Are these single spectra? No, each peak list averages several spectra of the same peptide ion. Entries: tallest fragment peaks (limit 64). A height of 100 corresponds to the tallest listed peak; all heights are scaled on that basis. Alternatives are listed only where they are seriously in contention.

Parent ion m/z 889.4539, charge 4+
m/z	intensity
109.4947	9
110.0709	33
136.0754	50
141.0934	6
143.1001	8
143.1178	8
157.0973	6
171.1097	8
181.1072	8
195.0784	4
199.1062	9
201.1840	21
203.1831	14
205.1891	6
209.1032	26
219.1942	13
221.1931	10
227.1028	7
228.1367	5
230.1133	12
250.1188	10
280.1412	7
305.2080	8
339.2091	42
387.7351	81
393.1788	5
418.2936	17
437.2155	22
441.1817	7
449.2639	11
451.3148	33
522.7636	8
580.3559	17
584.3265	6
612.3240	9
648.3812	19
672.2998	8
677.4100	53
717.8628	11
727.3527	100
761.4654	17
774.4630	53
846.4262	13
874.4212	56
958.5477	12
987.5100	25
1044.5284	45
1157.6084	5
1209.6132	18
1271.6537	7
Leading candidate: (+304.21)-GSYDFLGLNYYVTQ(+0.98)YAHALDPSPPEK(+304.21)
Confidence: probable, 90%
Runners-up: (+304.21)-GSYDFLGLN(+0.98)YYVTQYAHALDPSPPEK(+304.21), unlikely, 5%
Calculated monoisotopic mass: 3553.7867 Da; Explained intensity: 78%; Backbone bonds with an ion: 13 of 25; Protein: Myrosinase 2 (TGG2, Q9C5C2); Position in protein: 349-374; Taxon: Arabidopsis thaliana
Annotation (first sequence):
110.0709 → imm(H)
136.0754 → imm(Y)
143.1178 → int. LG-CO
171.1097 → int. LG
181.1072 → int. AH-CO
199.1062 → int. PE-CO
209.1032 → int. AH
227.1028 → int. PE
228.1367 → int. LN
280.1412 → int. AHA
305.2080 → whole tag
339.2091 → y3++
387.7351 → y4++
437.2155 → int. HALD
441.1817 → int. NYY
449.2639 → b2
451.3148 → y1
580.3559 → y2
584.3265 → a3
612.3240 → b3
677.4100 → y3
727.3527 → b4
774.4630 → y4
846.4262 → a5
874.4212 → b5
958.5477 → y6
987.5100 → b6
1044.5284 → b7
1157.6084 → b8
1271.6537 → b9

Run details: The sample is from Arabidopsis thaliana. Fragmentation used: HCD.